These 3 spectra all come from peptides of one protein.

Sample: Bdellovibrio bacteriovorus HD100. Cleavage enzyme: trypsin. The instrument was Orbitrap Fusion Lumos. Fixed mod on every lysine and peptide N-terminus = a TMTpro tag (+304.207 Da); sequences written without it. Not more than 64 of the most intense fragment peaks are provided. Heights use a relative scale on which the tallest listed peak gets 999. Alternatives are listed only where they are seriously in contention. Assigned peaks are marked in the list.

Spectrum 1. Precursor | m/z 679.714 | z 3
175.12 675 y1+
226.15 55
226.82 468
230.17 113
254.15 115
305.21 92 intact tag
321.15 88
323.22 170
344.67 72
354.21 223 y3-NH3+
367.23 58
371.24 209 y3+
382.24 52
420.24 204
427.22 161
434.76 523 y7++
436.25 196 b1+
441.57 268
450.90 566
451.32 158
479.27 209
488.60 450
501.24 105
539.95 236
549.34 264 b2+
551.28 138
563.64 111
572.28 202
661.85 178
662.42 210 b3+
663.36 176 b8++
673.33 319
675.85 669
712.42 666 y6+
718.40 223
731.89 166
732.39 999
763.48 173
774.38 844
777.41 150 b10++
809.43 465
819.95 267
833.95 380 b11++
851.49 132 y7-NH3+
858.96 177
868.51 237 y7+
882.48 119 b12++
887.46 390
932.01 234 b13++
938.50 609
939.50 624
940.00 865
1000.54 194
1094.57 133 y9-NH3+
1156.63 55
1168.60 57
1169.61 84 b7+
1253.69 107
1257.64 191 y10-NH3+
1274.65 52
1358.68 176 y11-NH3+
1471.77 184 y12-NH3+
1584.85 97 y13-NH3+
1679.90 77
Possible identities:
#1 MILTYQDRPMLPVR [0.99]

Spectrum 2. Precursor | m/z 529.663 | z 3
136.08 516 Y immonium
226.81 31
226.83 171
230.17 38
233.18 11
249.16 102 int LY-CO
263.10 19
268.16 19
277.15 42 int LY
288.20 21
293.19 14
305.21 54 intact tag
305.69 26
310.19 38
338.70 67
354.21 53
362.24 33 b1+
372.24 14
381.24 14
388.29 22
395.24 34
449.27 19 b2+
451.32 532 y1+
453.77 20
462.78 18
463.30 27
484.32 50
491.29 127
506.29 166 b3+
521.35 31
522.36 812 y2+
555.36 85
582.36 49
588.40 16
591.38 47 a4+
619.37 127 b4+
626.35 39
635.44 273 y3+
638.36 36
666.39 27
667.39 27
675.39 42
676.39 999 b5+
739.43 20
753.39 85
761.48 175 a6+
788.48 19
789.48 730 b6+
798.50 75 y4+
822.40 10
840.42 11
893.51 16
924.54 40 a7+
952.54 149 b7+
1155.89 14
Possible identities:
#1 GSGLGLYLAK [0.99]

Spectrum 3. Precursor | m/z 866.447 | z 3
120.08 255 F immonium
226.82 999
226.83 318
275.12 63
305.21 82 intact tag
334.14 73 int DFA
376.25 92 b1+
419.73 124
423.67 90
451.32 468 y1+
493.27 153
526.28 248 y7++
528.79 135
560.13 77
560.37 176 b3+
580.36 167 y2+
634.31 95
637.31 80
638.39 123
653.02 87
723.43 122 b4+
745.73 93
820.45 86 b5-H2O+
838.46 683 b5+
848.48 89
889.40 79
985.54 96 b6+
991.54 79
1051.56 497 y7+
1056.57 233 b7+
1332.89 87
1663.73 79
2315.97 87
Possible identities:
#1 AIAYDFAFDEVPGTTDEK [0.99]

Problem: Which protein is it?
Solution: histidine kinase (Bd3359, Q6MI20).

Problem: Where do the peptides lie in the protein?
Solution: AIAYDFAFDEVPGTTDEK (101-118), MILTYQDRPMLPVR (179-192), GSGLGLYLAK (582-591).

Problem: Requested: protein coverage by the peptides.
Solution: Of 626 residues, they cover 42 (7%).